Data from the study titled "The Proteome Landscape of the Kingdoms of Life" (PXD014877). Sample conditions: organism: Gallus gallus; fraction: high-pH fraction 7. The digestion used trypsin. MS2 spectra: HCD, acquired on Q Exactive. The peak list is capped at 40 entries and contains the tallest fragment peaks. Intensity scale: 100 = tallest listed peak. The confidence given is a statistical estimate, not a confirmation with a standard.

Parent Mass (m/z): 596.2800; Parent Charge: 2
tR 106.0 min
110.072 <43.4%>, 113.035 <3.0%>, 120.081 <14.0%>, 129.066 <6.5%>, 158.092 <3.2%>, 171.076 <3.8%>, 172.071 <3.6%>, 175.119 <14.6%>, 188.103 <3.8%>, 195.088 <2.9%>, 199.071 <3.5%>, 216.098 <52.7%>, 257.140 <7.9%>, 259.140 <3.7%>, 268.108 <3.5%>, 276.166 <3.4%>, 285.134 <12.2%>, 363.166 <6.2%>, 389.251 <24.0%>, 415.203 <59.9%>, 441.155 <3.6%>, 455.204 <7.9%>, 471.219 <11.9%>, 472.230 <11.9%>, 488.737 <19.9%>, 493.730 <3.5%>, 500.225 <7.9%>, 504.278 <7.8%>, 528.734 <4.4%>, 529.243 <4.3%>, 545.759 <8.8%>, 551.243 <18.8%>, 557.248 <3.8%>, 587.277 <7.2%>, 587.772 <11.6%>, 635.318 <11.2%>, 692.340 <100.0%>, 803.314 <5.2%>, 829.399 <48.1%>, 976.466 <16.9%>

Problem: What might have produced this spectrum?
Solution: TNFHGMDLTR (prob. 99%)

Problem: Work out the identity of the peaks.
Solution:
ion	m/z
y1	175.119
y2	276.166
y3	389.251
y4	504.278
y5	635.318
y6	692.340
y7	829.399
y7^2	415.203
y8	976.466
y8^2	488.737
y9^2	545.759
b2	216.098
b3	363.166
b4	500.225
b5	557.248
b7	803.314
y1-NH3	158.092
y2-NH3	259.140
b2-NH3	199.071
a2	188.103
a4	472.230
prec-H2O^2	587.277
prec-NH3^2	587.772
int HG	195.088
int FH-CO	257.140
int FH	285.134
int HGMD	441.155
imm H	110.072
imm F	120.081